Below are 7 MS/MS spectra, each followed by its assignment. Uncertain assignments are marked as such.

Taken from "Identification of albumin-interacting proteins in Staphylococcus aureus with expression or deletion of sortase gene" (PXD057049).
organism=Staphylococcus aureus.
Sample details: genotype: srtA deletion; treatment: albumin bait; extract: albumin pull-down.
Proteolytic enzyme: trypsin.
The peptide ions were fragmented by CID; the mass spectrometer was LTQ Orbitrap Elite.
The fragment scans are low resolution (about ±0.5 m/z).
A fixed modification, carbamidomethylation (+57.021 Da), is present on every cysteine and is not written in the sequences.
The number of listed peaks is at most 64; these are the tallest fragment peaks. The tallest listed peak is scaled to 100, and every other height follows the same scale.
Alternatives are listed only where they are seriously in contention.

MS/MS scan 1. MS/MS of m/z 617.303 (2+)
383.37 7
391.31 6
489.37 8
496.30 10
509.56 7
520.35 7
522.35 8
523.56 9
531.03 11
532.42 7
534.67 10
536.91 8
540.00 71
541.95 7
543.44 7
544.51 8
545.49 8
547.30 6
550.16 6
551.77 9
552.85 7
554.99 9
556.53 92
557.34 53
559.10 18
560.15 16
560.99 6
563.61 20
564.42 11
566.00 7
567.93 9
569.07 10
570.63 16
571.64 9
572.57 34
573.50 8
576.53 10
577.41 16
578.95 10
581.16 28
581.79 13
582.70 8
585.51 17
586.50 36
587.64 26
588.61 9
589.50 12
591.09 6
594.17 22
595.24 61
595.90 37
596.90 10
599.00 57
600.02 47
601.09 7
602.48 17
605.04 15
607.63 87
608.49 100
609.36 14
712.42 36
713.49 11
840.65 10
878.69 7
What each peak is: none made
Sequence: unidentified

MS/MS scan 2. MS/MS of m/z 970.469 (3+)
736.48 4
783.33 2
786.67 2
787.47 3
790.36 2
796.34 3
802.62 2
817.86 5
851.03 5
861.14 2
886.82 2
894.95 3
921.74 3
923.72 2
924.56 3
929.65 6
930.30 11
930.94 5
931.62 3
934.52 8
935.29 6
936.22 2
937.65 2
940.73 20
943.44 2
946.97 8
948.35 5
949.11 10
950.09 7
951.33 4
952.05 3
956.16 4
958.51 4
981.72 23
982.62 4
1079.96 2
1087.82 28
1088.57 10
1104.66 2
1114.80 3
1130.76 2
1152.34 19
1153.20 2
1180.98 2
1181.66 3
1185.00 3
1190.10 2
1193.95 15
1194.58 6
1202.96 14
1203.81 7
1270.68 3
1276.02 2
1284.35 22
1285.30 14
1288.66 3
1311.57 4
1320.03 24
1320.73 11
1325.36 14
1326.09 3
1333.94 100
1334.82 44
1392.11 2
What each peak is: none made
Sequence: no peptide assigned

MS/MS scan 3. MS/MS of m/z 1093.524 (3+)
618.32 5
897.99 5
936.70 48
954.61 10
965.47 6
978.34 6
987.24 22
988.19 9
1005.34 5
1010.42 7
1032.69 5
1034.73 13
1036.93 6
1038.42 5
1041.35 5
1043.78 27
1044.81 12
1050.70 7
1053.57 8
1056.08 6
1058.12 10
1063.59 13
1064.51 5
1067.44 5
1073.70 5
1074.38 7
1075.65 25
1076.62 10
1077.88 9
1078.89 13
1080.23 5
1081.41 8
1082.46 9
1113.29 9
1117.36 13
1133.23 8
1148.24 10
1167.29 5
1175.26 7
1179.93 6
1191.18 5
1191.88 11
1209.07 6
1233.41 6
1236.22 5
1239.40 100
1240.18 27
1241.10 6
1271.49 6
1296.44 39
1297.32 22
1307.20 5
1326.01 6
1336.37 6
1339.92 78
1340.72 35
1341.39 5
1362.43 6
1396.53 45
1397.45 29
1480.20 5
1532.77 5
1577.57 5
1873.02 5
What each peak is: 1038.42 is y9 | 936.70 is y16 2+ | 987.24 is y17 2+ | 1043.78 is y18 2+ | 1117.36 is y19 2+ | 1239.40 is y21 2+ | 1296.44 is y22 2+ | 1339.92 is y23 2+ | 1396.53 is y24 2+ | 1034.73 is y18-H2O 2+
Sequence: SEN[Deamidated]GVISNPFFLTPEESVYEAEALMGKYR - 25%; or SENGVISN[Deamidated]PFFLTPEESVYEAEALMGKYR - 20%
Same sequence; the site is what is uncertain.

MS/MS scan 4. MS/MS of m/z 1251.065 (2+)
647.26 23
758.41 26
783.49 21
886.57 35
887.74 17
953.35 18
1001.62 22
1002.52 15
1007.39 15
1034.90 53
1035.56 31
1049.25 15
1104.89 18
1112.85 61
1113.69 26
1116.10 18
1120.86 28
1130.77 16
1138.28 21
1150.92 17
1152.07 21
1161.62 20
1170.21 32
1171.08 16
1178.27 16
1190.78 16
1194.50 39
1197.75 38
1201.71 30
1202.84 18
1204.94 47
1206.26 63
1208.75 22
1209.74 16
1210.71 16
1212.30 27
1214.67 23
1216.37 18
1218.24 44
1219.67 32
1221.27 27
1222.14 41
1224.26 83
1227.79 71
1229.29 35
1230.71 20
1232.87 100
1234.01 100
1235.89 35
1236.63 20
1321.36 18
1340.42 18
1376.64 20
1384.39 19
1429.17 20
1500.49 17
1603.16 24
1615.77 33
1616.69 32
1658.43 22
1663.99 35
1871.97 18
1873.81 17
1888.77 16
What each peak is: none made
Sequence: none found

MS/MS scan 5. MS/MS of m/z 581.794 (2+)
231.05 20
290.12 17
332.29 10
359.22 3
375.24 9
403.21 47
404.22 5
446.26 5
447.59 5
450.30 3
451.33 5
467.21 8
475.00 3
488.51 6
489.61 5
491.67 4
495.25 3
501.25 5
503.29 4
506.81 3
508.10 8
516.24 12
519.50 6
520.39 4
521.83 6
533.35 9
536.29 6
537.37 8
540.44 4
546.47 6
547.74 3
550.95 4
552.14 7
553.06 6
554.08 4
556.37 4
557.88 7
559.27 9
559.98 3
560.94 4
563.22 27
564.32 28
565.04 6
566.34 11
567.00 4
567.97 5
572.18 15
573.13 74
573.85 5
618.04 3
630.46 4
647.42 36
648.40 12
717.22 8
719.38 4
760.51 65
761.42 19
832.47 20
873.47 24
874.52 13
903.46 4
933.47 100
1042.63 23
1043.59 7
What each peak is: none made
Sequence: unidentified

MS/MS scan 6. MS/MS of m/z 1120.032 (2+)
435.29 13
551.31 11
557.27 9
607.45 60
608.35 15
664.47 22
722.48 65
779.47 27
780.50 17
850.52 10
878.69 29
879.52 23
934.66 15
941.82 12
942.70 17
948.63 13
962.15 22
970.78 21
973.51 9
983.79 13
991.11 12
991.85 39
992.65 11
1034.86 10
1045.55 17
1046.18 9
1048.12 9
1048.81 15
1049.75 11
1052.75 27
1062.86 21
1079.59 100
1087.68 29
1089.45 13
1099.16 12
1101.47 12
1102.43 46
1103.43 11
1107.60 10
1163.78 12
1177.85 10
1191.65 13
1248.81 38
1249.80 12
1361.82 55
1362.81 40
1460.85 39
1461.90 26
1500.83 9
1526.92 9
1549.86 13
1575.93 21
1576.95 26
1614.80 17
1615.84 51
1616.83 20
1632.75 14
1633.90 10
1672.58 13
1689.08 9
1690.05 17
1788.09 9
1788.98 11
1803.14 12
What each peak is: 435.29 is y3 | 607.45 is y5 | 722.48 is y6 | 934.66 is y8 | 1163.78 is y10 | 1526.92 is y13 | 1191.65 is b10 | 1632.75 is b14 | 1500.83 is b13-NH3 | 1614.80 is b14-H2O | 608.35 is y5 M+1 | 1633.90 is b14 M+1
Sequence: QVEKDLEM[Oxidation]SDNVLN[Deamidated]GDLFR - 98%

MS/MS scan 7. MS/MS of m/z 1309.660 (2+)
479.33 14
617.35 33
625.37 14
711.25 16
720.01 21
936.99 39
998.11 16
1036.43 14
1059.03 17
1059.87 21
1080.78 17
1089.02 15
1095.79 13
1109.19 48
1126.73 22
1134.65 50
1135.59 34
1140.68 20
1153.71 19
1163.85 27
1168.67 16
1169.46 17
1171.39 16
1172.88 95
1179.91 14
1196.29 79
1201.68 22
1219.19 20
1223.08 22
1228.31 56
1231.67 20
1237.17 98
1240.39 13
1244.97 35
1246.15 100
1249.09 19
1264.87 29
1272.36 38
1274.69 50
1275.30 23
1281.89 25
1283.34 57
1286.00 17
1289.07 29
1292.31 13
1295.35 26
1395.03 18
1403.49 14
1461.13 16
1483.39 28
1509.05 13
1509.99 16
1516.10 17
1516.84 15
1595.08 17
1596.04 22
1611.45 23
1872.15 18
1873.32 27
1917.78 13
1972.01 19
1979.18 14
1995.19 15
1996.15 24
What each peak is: none made
Sequence: unknown